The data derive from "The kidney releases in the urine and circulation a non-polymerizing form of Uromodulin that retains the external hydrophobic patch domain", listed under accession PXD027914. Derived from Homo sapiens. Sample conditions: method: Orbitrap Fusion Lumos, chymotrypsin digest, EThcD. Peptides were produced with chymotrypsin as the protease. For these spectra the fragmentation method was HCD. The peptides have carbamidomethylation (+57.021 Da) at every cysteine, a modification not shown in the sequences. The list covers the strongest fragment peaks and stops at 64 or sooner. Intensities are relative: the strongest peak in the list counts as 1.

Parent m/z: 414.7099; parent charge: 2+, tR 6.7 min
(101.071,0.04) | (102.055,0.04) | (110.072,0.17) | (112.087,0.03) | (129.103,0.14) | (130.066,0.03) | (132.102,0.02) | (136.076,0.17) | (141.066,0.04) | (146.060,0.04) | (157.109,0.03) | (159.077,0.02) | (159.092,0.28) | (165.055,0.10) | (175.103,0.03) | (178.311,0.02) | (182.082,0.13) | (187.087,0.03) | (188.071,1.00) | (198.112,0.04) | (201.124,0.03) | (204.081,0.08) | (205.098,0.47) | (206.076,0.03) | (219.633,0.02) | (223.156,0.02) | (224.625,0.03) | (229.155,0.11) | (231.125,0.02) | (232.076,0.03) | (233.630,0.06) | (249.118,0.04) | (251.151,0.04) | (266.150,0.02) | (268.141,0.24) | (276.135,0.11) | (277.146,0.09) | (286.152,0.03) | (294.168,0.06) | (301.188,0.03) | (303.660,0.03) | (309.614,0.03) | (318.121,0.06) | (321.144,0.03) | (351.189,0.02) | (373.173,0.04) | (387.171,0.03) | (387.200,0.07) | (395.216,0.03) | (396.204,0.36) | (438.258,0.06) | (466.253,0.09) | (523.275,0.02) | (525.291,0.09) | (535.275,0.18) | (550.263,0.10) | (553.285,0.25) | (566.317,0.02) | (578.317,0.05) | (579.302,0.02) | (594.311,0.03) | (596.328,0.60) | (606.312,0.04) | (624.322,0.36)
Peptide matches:
#1 RHTASAW - 0.99
PTMs: none | Calculated monoisotopic mass: 827.4038 Da | Precursor mass error: +1.7 ppm | Intensity explained: 50% | Bond coverage: 5 of 6 | Protein match: N-acetylmuramoyl-L-alanine amidase (PGLYRP2, Q96PD5) | Residues: 47-53 | Organism: Homo sapiens | Neutral mass: 827.405 Da | Specificity: one end was not made by the enzyme | Order taken from the database: R1-H2
Identified fragments:
mz,ion
205.098,y1
276.135,y2
294.168,b2
395.216,b3
466.253,b4
233.630,b4²⁺
553.285,b5
277.146,b5²⁺
624.322,b6
187.087,y1-H2O
224.625,b4-H2O²⁺
535.275,b5-H2O
268.141,b5-H2O²⁺
606.312,b6-H2O
303.660,b6-H2O²⁺
438.258,a4
525.291,a5
596.328,a6
110.072,imm H
112.087,imm R-NH3
159.092,imm W